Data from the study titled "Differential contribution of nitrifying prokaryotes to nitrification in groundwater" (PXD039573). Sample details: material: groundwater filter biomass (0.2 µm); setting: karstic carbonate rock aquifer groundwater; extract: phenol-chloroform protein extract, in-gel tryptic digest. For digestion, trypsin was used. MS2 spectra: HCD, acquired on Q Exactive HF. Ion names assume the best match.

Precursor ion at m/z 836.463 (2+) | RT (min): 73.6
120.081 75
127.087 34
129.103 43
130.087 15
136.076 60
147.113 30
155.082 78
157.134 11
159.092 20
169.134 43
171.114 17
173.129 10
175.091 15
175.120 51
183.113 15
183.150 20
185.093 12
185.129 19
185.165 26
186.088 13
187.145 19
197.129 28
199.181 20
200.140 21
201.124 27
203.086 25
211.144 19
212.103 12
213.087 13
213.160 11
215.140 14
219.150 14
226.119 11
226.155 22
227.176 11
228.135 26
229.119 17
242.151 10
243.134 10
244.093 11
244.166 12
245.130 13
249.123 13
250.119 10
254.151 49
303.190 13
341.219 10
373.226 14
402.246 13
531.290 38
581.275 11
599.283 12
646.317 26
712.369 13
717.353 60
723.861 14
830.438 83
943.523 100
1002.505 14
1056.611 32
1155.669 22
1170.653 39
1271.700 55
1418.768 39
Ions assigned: {"F immonium": 120.081, "a2": 127.087, "b2": 155.082, "internal LA-CO": 157.134, "internal PV-CO": 169.134, "y1": 175.120, "internal LA": 185.129, "internal PV": 197.129, "internal LL-CO": 199.181, "internal NL-CO": 200.140, "internal EI-CO": 215.140, "a3": 226.155, "internal LL": 227.176, "internal NL": 228.135, "internal EI": 243.134, "internal FT": 249.123, "b3": 254.151, "internal NLL": 341.219, "y3": 402.246, "y4": 531.290, "b6-NH3": 599.283, "y5": 646.317, "b7-NH3": 712.369, "y6": 717.353, "y7": 830.438, "y8": 943.523, "y9": 1056.611, "y10": 1170.653, "y11": 1271.700, "y12": 1418.768}
Rank 1: GPVFTNLLLADEINR
Probability correct: 99%
Not ruled out: none close
Mods: none
Theoretical neutral mass: 1670.8992 Da
Bond coverage: 12 of 14
Neutral mass: 1670.911 Da